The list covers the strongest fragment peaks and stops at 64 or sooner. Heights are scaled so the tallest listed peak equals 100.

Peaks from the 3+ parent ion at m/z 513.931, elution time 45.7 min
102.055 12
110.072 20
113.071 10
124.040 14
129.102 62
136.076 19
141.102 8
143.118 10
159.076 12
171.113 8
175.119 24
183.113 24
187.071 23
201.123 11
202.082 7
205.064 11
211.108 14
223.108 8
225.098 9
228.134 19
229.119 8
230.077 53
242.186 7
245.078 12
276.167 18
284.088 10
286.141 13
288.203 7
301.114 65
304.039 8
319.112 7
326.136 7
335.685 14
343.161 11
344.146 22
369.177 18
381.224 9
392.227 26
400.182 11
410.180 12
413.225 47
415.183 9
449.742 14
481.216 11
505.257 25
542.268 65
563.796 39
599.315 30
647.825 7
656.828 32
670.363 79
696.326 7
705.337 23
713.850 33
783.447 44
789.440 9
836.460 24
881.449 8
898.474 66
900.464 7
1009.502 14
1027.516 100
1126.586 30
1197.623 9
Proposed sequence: INDAVEDIKEHTR
Confidence: confident
Modifications: none | Intensity explained: 79% | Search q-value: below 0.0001 | Residues whose order the peaks leave open: none
Assignments: 102.06 (imm E), 110.07 (imm H), 143.12 (int(AV-CO)), 159.08 (int(DA-CO)), 171.11 (int(AV)), 175.12 (y1), 187.07 (int(DA)), 201.12 (int(VE-CO)), 202.08 (int(ND-CO)), 211.11 (b2-NH3), 228.13 (b2), 229.12 (int(VE)), 230.08 (int(ND)), 242.19 (int(IK)), 245.08 (int(ED)), 276.17 (y2), 286.14 (int(DAV)), 301.11 (int(NDA)), 326.14 (b3-NH3), 335.69 (y5++), 343.16 (b3), 344.15 (int(VED)), 392.23 (y6++), 400.18 (int(NDAV)), 413.23 (y3), 415.18 (int(DAVE)), 449.74 (y7++), 505.26 (y8-H2O++), 542.27 (y4), 563.80 (y9++), 599.32 (y10++), 647.83 (y11-H2O++), 656.83 (y11++), 670.36 (y5), 705.34 (y12-NH3++), 713.85 (y12++), 783.45 (y6), 881.45 (y7-NH3), 898.47 (y7), 1009.50 (y8-H2O), 1027.52 (y8), 1126.59 (y9), 1197.62 (y10)

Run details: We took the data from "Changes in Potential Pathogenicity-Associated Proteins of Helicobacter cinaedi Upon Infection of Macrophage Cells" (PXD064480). The material is from Helicobacter cinaedi CCUG 18818 = ATCC BAA-847. Bacterial cells lysed in SDS/urea, reduced with DTT, alkylated with iodoacetamide, trypsin digested, StageTip desalted; nanoLC on 50 cm C18 column, Q Exactive HF-X DDA top-15 HCD; Mascot and X! Tandem search. Sample conditions: strain: ATCC BAA-847. Digest: trypsin.